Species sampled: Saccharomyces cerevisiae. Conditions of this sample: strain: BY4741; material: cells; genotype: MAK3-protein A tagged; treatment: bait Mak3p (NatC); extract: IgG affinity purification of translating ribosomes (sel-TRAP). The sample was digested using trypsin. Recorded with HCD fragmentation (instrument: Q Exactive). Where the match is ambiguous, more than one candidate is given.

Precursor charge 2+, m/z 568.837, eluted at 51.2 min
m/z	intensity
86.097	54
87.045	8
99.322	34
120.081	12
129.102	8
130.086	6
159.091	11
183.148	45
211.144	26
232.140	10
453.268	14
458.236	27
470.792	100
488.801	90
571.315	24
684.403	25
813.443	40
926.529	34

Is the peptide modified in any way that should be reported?
Modifications to report: none.

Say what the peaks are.
imm(L/I) 86.097, a2 183.148, b2 211.144, y2 232.140, b4 453.268, y4 458.236, y5 571.315, y6 684.403, y7 813.443, y8 926.529

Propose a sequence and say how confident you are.
- LPIELIPEGR, 99%

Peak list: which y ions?
y2, y4, y5, y6, y7 and y8.

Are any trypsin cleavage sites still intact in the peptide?
The peptide contains none.

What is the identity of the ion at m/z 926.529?
The peak at m/z 926.529 belongs to y8, i.e. the last 8 residues (IELIPEGR), charge 1+.